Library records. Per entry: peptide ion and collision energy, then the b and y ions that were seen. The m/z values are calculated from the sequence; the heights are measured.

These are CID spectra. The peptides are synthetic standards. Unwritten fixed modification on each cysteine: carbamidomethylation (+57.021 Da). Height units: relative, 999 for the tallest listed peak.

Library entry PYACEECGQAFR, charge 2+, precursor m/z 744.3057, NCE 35
1227.488=999 (y10)
1156.451=599 (y9)
867.378=490 (y7)
996.420=460 (y8)
578.305=360 (y5)
738.335=300 (y6)
393.224=200 (y3)
261.123=180 (b2)
332.160=180 (b3)
621.234=140 (b5)
322.187=120 (y2)
1095.387=120 (b9)
492.191=110 (b4)
695.779=100 (y11^2+)
1390.551=100 (y11)
910.307=90 (b7)
1166.424=90 (b10)
1313.493=90 (b11)
521.283=60 (y4)
614.248=40 (y10^2+)
750.276=30 (b6)
967.328=20 (b8)

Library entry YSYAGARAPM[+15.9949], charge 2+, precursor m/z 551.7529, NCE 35
618.303=999 (y6)
689.340=430 (y7)
840.400=320 (b8)
426.705=300 (y8^2+)
485.203=260 (b4)
852.403=260 (y8)
490.244=220 (y4)
263.106=200 (y2)
561.281=170 (y5)
414.166=140 (b3)
769.363=130 (b7)
542.225=100 (b5)
251.103=90 (b2)
334.143=90 (y3)
469.230=60 (b9^2+)
470.221=40 (y9^2+)
613.262=40 (b6)
939.435=40 (y9)
937.453=20 (b9)
166.053=10 (y1)

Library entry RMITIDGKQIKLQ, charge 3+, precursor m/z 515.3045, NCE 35
407.761=999 (y7^2+)
730.392=911 (b6)
699.419=676 (b12^2+)
465.274=455 (y8^2+)
501.340=367 (y4)
615.365=353 (b5)
629.398=323 (y5)
642.876=294 (b11^2+)
502.281=250 (b4)
787.413=162 (b7)
388.255=118 (y3)
260.160=103 (y2)
401.233=103 (b3)
578.829=88 (b10^2+)
379.250=59 (y6^2+)
458.258=59 (b8^2+)
915.508=59 (b8)
929.541=59 (y8)
147.076=44 (y1)
315.203=44 (y5^2+)
522.287=44 (b9^2+)
694.403=44 (y12^2+)
814.515=44 (y7)
288.149=29 (b2)
572.340=29 (y10^2+)
757.493=29 (y6)
394.210=15 (b7^2+)

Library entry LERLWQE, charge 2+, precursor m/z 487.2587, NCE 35
413.732=999 (b6^2+)
826.457=629 (b6)
698.398=599 (b5)
399.235=380 (b3)
430.717=330 (y6^2+)
512.319=230 (b4)
731.383=230 (y5)
276.119=180 (y2)
462.198=170 (y3)
243.134=160 (b2)
148.060=150 (y1)
349.703=90 (b5^2+)
575.282=70 (y4)
366.195=40 (y5^2+)
860.426=30 (y6)
256.663=10 (b4^2+)

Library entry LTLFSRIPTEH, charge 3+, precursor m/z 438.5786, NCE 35
550.298=999 (y9^2+)
600.822=360 (y10^2+)
420.222=260 (y7^2+)
493.756=240 (y8^2+)
215.139=160 (b2)
483.220=160 (y4)
416.258=130 (b7^2+)
359.716=70 (b6^2+)
718.425=30 (b6)
242.114=20 (y4^2+)
376.706=20 (y6^2+)
386.167=20 (y3)
156.077=10 (y1)
579.830=10 (b10^2+)

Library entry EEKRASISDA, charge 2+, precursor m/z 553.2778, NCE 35
508.754=999 (b9^2+)
424.235=629 (y8^2+)
488.757=310 (y9^2+)
814.442=190 (b7)
292.114=130 (y3)
543.289=120 (b4)
451.241=90 (b8^2+)
847.463=80 (y8)
719.368=70 (y7)
205.082=50 (y2)
614.326=40 (b5)
259.092=30 (b2)
405.198=20 (y4)
407.725=20 (b7^2+)
492.230=20 (y5)
701.358=20 (b6)
563.267=10 (y6)
901.474=10 (b8)

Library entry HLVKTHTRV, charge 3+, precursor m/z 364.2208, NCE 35
358.714=999 (b6^2+)
477.298=320 (y8^2+)
251.150=190 (b2)
420.756=190 (y7^2+)
307.174=130 (y5^2+)
256.651=100 (y4^2+)
375.235=90 (y3)
512.294=90 (y4)
478.314=70 (b4)
350.219=60 (b3)
371.222=50 (y6^2+)
613.342=50 (y5)
290.184=30 (b5^2+)
487.288=20 (b8^2+)

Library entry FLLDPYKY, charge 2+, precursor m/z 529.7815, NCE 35
798.403=999 (y6)
261.160=519 (b2)
570.292=420 (y4)
685.319=340 (y5)
489.271=290 (b4)
877.482=280 (b7)
374.244=130 (b3)
182.081=100 (y1)
749.387=90 (b6)
456.247=60 (y7^2+)
310.176=50 (y2)
439.245=40 (b7^2+)
399.705=30 (y6^2+)
911.487=30 (y7)
343.163=20 (y5^2+)
473.239=20 (y3)

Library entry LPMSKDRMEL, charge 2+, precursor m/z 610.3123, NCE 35
553.770=999 (y9^2+)
544.765=460 (b9^2+)
505.244=180 (y8^2+)
878.440=180 (y7)
557.312=140 (b5)
1009.481=120 (y8)
663.313=100 (y5)
548.286=80 (y4)
791.408=60 (y6)
480.244=50 (b8^2+)
439.724=40 (y7^2+)
672.339=40 (b6)
429.217=30 (b4)
959.480=30 (b8)
211.144=20 (b2)
332.160=20 (y5^2+)
342.185=20 (b3)
392.185=20 (y3)
828.440=20 (b7)
1106.533=20 (y9)

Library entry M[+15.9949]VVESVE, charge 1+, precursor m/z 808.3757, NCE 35
661.340=999 (y6)
475.222=400 (b4)
562.272=320 (y5)
346.180=213 (b3)
463.203=120 (y4)
334.161=40 (y3)
247.129=27 (y2)

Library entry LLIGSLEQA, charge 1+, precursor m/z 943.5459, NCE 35
854.498=999 (b8)
726.440=579 (b7)
717.378=549 (y7)
597.397=280 (b6)
604.294=210 (y6)
484.313=140 (b5)
547.272=40 (y5)
460.240=30 (y4)
830.462=20 (y8)
347.156=10 (y3)

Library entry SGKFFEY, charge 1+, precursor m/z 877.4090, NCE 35
696.335=999 (b6)
567.293=480 (b5)
420.224=310 (b4)
733.356=130 (y5)
605.261=50 (y4)
273.156=40 (b3)

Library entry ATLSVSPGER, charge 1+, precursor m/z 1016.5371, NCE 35
458.236=999 (y4)
545.268=369 (y5)
644.336=262 (y6)
844.452=250 (y8)
731.368=214 (y7)
842.425=214 (b9)
945.500=119 (y9)
713.383=107 (b8)
559.309=59 (b6)
656.361=59 (b7)
304.162=48 (y2)
472.277=48 (b5)